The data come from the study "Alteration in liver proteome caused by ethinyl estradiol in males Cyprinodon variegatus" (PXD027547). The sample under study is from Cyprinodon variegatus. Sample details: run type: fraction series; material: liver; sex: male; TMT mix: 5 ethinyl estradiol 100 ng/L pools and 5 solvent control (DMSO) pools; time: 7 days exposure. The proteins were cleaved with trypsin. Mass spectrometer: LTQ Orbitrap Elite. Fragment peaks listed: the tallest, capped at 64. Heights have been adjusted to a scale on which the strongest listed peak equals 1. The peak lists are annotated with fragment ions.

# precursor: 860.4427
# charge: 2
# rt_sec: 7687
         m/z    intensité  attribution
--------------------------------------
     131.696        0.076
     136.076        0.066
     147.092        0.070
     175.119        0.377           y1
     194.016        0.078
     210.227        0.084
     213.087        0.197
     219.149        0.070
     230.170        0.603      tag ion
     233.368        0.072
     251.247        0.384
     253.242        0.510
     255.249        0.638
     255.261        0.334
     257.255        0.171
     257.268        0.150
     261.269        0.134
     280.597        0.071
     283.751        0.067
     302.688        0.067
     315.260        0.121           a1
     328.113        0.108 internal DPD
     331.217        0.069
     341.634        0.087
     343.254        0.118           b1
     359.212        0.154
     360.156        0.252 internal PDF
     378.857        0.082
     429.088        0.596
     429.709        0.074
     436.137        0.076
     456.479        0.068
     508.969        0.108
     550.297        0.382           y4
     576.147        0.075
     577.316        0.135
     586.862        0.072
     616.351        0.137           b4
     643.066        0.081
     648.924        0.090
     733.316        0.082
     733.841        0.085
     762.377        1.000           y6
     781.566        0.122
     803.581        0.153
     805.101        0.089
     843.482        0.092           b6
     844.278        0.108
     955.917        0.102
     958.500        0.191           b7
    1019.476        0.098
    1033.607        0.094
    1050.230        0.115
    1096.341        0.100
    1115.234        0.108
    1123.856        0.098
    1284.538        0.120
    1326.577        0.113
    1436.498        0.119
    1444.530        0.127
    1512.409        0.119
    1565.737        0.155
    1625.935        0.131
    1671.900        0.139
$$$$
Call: [TMT6plex]-LSADNLDPDFVER 0.99
Precursor mass error: +1.8 ppm
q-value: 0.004
Measured neutral mass: 1718.871 Da
Stretches of unproven order: S2-D4, N5-L6, P8-D9, F10-E12